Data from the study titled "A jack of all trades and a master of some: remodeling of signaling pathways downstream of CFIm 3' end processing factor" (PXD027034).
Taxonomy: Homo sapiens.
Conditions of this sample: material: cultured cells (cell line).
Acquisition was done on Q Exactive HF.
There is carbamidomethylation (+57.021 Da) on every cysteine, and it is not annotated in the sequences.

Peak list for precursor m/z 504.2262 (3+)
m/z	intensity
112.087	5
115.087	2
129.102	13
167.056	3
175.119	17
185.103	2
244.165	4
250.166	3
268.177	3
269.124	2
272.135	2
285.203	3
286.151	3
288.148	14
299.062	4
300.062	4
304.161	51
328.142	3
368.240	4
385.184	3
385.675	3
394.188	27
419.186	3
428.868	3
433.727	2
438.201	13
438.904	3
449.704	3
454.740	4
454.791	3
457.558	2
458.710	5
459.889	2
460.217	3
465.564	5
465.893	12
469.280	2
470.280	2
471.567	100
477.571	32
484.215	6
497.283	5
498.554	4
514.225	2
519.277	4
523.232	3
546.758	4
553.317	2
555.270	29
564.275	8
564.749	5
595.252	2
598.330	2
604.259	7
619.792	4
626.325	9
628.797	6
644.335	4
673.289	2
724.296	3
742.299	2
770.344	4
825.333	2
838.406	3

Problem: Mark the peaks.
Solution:
precursor-H3PO4+++: 471.57
y2: 304.16
b9-H3PO4++: 555.27
y6++: 394.19
y1: 175.12
y4++: 288.15
b5-H3PO4: 626.33
b9++: 604.26
internal-PDRD: 484.22
y7++: 458.71
y9-H3PO4++: 564.75
b4-H3PO4: 497.28
Imm-R-NH3: 112.09
b10-H3PO4++: 619.79
b3-H3PO4: 368.24
y6-NH3: 770.34
precursor-NH3+++: 498.55
y6-NH3++: 385.68
y8++: 523.23
b7-H3PO4: 838.41
b2-NH3: 268.18
b2: 285.20
b5: 724.30
y6-H2O++: 385.18
y7-H2O++: 449.70
y3: 419.19
y2-H2O: 286.15
internal-DR: 272.14
y5-NH3: 673.29
y8-H2O++: 514.23

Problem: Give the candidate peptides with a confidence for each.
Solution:
1) KRT(ph)EEPDRDER | 99%